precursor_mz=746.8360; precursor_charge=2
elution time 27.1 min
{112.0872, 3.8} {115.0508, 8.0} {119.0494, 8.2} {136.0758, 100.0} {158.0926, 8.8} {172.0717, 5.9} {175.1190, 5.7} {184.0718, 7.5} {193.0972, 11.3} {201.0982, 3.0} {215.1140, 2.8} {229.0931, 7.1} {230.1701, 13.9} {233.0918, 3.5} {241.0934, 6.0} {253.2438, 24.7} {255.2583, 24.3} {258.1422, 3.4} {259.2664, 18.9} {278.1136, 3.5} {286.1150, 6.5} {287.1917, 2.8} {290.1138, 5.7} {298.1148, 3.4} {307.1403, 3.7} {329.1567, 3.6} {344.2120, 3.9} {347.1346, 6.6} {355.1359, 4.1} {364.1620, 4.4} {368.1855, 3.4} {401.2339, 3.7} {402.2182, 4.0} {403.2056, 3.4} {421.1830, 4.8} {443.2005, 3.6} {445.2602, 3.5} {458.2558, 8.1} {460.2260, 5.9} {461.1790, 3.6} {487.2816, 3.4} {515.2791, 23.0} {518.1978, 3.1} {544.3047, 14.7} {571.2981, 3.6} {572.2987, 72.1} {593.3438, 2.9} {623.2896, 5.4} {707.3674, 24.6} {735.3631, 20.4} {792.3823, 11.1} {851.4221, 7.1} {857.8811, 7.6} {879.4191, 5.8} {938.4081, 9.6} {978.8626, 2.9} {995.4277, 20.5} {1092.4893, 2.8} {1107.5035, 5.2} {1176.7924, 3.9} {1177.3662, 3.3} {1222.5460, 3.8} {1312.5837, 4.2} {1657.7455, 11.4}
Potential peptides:
#1 (tmt)-GGGGGGYGSGGSSYGS 90%
Monoisotopic mass: 1491.6429 Da
Error: +9.7 ppm
Share of listed intensity explained: 54%
Cleavages seen: 9 of 15
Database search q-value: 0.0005
Measured neutral mass: 1491.657 Da
Residues the ladder does not order: G10-S16
Marked peaks: 115.0508 [int(GG)] | 136.0758 [imm(Y)] | 172.0717 [int(GGG)] | 229.0931 [int(GGGG)] | 230.1701 [cleaved tag] | 278.1136 [int(GGY)] | 287.1917 [b1] | 344.2120 [b2] | 401.2339 [b3] | 458.2558 [b4] | 487.2816 [a5] | 515.2791 [b5] | 544.3047 [a6] | 572.2987 [b6] | 707.3674 [a7] | 735.3631 [b7] | 792.3823 [b8] | 851.4221 [a9] | 879.4191 [b9] | 1312.5837 [b14-H2O]

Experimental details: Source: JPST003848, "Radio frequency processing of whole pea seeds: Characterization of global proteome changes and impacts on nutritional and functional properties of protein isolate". Species: Lathyrus oleraceus subsp. oleraceus. Experimental condition: material: seed protein isolate. Proteins were digested with trypsin. Source instrument: Q Exactive.